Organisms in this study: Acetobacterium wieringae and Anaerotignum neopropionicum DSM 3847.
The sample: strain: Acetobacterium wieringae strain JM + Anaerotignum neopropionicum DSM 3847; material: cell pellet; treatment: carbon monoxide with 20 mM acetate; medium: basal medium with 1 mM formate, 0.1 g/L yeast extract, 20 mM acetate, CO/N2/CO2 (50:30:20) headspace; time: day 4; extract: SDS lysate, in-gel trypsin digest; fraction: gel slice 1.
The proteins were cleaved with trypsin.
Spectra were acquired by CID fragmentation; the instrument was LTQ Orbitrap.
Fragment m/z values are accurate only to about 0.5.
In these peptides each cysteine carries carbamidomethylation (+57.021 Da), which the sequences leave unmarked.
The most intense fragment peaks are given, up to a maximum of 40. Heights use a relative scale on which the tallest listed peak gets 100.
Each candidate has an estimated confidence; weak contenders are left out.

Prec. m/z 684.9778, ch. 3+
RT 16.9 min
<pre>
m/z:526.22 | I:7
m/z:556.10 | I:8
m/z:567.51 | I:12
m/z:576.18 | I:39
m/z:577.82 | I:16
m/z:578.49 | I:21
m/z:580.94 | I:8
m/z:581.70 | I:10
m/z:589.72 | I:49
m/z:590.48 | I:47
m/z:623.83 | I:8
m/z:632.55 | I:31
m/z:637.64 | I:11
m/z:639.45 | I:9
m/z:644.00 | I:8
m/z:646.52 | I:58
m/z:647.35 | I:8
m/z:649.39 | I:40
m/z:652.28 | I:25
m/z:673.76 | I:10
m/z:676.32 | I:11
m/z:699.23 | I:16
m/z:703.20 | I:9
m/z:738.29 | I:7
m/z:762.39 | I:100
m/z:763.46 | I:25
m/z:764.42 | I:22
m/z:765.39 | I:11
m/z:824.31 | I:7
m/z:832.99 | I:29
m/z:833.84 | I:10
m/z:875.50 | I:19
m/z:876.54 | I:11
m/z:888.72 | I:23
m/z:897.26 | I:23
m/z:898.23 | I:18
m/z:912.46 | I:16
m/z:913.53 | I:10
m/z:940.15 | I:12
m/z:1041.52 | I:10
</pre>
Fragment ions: y4 (578.49), y5 +A (649.39), y6 +L (762.39), y7 +I (875.50), y10(2+) +CNH (644.00), y13(2+) +HLQ (832.99), y15(3+) +CE (652.28), b4 (526.22), b5 +L (639.45), b8 +QCN (1041.52), b9(2+) +H (589.72), b10(2+) +I (646.52), b11(2+) +L (703.20), b12(2+) +A (738.29), b15(2+) +QCD (940.15), b9-18(2+) (580.94), y6 M+1 (763.46), y7 M+1 (876.54)
Likeliest peptide: VCEHLQCNHILAQCDR
Estimated confidence: 99%
Modifications: only the fixed ones
Calculated mass: 2051.9088 Da
Error: +1.4 ppm
Intensity explained: 55%
Cleavages seen: 11 of 15
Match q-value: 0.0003
Protein: Formate dehydrogenase subunit alpha (fdhF, A0A1F2PKE7)
Location: 158-173
Protein's organism: Acetobacterium wieringae
Precursor neutral mass: 2051.912 Da
Residues whose order the peaks leave open: C2-E3, C7-N8, Q13-D15